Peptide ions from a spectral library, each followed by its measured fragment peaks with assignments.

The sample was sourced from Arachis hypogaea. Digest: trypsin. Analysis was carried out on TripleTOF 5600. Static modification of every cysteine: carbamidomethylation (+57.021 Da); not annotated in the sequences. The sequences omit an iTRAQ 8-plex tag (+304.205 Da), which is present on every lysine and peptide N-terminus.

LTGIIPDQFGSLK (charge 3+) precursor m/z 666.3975
{110.0722, 156},{136.0727, 426},{143.1028, 245},{145.1006, 293},{147.1103, 147},{161.1087, 125}
{163.1098, 133},{188.1093, 167},{191.1090, 370},{201.1835, 608},{203.1219, 376},{203.1864, 230}
{205.1260, 154},{219.1911, 434},{221.1938, 161},{255.0877, 140},{257.0911, 132},{259.0941, 311}
{305.1997, 105},{305.2124, 266} whole tag,{323.2210, 202},{341.1508, 133},{390.3059, 136} a1,{418.2970, 510} b1
{420.2289, 111},{434.2443, 168},{451.3173, 999} y1,{451.3387, 130},{468.2567, 105},{508.3376, 236}
{517.3574, 217},{533.3144, 99},{538.3528, 373},{548.3706, 202} a3,{564.4001, 195} y2,{566.3483, 125}
{574.3732, 183},{574.4042, 105},{576.3574, 251} b3,{576.3841, 125},{581.3259, 161},{607.4084, 168}
{624.3801, 122},{643.3467, 103},{673.4385, 126},{673.4649, 276},{689.4401, 245} b4,{705.4211, 151}
{749.3610, 111},{751.4384, 216},{755.4115, 107},{774.4320, 185},{802.5184, 169},{802.5426, 267} b5
{817.5486, 111},{820.5316, 154},{821.5248, 175},{893.4594, 120},{896.4733, 110},{983.5799, 132} y6
{1129.6787, 112},{1129.7184, 189},{1130.6891, 167},{1332.8068, 342}
Estimated confidence: near certain